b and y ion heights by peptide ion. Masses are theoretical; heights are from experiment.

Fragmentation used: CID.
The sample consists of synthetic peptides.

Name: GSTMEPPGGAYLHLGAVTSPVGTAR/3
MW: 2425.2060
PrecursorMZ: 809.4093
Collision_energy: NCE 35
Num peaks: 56
246.108 1 b3
246.156 1 y2
252.150 1 y5^2
344.193 1 y7^2
347.204 1 y3
377.149 1 b4
404.225 1 y4
444.251 1 y9^2
479.769 1 y10^2
503.294 1 y5
506.192 4 b5
508.280 1 y11^2
600.346 2 y6
603.244 1 b6
633.352 2 y13^2
649.795 1 b13^2
687.378 2 y7
689.894 1 y14^2
700.297 1 b7
706.337 1 b14^2
734.848 2 b15^2
757.319 1 b8
770.367 3 b16^2
771.425 2 y15^2
788.426 5 y8
814.340 1 b9
819.901 2 b17^2
835.455 1 y17^2
863.965 1 y18^2
870.425 3 b18^2
885.377 1 b10
887.495 2 y9
912.492 5 y19^2
913.941 2 b19^2
958.532 1 y10
961.018 100 y20^2
962.467 10 b20^2
1015.553 1 y11
1025.539 11 y21^2
1040.512 1 b22^2
1048.440 1 b11
1091.036 1 b23^2
1091.060 1 y22^2
1126.554 1 b24^2
1128.637 1 y12
1141.583 1 y23^2
1161.525 1 b12
1265.696 1 y13
1298.583 1 b13
1378.780 1 y14
1468.689 1 b15
1539.726 1 b16
1541.844 1 y15
1726.923 1 y18
1739.842 1 b18
1923.927 1 b20

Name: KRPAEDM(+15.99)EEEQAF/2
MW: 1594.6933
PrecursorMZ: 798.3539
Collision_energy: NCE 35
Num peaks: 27
237.123 1 y2
285.203 6 b2
365.182 2 y3
453.293 2 b4
487.224 1 b8^2
494.225 1 y4
551.745 3 b9^2
582.336 8 b5
616.267 6 b10^2
623.267 2 y5
680.296 48 b11^2
697.363 31 b6
715.814 100 b12^2
734.306 7 y12^2
752.310 1 y6
844.398 4 b7
899.345 9 y7
973.441 8 b8
1014.372 1 y8
1102.483 13 b9
1143.415 1 y9
1214.452 2 y10
1231.526 13 b10
1311.505 14 y11
1359.584 2 b11
1430.622 1 b12
1467.606 2 y12

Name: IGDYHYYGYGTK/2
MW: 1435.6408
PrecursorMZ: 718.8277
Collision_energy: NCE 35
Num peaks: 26
248.160 1 y2
286.140 12 b3
305.182 9 y3
426.200 1 y7^2
449.203 3 b4
456.698 1 b7^2
468.245 6 y4
494.730 27 y8^2
525.267 22 y5
576.261 84 y9^2
586.262 31 b5
633.775 34 y10^2
645.775 1 b11^2
662.286 71 y11^2
688.330 53 y6
749.325 26 b6
851.393 100 y7
912.389 12 b7
969.410 6 b8
988.452 60 y8
1132.473 15 b9
1151.516 10 y9
1189.495 9 b10
1266.543 2 y10
1290.543 6 b11
1323.564 4 y11

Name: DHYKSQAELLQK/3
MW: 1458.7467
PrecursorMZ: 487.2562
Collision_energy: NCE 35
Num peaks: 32
147.113 5 y1
251.173 1 y4^2
253.093 37 b2
272.629 1 b4^2
275.171 5 y2
316.145 2 b5^2
351.213 1 y6^2
380.175 2 b6^2
388.255 8 y3
415.243 3 y7^2
415.693 3 b7^2
416.156 10 b3
458.759 2 y8^2
501.340 11 y4
522.806 15 y9^2
536.757 23 b9^2
544.251 5 b4
593.299 11 b10^2
604.338 100 y10^2
630.382 13 y5
631.283 7 b5
657.328 12 b11^2
672.867 1 y11^2
701.419 16 y6
759.342 1 b6
829.478 2 y7
830.379 2 b7
916.510 10 y8
959.422 1 b8
1044.605 1 y9
1072.506 2 b9
1185.590 1 b10

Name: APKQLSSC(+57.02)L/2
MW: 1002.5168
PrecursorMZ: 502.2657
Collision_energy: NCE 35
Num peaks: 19
169.097 4 b2
213.129 2 b4^2
292.133 48 y2
297.192 7 b3
313.187 2 b6^2
356.703 3 b7^2
379.165 24 y3
425.251 13 b4
436.718 80 b8^2
466.197 37 y4
466.747 100 y8^2
538.335 70 b5
579.281 9 y5
625.367 29 b6
707.339 9 y6
712.399 29 b7
835.434 19 y7
872.429 16 b8
932.487 2 y8